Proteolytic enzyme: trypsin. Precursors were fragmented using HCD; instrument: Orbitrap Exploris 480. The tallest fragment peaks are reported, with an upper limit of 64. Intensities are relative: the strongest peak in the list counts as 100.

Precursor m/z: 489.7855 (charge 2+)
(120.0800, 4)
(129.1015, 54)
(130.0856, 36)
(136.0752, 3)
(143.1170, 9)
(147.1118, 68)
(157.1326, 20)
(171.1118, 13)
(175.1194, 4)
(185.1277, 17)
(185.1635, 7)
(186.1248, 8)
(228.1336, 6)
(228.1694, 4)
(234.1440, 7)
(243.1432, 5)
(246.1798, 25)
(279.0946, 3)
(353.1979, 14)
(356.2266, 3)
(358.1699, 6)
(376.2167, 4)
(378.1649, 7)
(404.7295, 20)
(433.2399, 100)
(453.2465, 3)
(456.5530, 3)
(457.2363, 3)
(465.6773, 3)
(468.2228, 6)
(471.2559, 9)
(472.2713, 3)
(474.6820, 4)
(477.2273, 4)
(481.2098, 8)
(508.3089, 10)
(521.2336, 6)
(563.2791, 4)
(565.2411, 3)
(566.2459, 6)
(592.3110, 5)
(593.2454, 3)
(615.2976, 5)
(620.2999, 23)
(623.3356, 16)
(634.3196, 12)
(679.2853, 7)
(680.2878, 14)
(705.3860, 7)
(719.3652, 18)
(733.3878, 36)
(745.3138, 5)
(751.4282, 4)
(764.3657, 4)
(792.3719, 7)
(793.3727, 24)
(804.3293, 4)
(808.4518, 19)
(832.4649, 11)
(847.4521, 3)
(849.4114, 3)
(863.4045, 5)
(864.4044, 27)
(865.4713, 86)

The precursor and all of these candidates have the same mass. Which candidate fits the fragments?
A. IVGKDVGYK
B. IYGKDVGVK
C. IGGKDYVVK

Pick C, IGGKDYVVK. b and y ions matched in the spectrum: 4 for A, 6 for B and 16 for C.

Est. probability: 0.99
What each peak is:
  147.1118 y1
  246.1798 y2
  508.3089 y4
  623.3356 y5
  751.4282 y6
  376.2167 y6 2+
  808.4518 y7
  404.7295 y7 2+
  865.4713 y8
  433.2399 y8 2+
  171.1118 b2
  228.1336 b3
  356.2266 b4
  471.2559 b5
  634.3196 b6
  733.3878 b7
  129.1015 y1-H2O
  130.0856 y1-NH3
  228.1694 y2-H2O
  847.4521 y8-H2O
  453.2465 b5-H2O
  143.1170 a2
  705.3860 a7
  243.1432 GGK internal
  279.0946 DY internal
  358.1699 GGKD internal
  378.1649 DYV internal
  136.0752 imm Y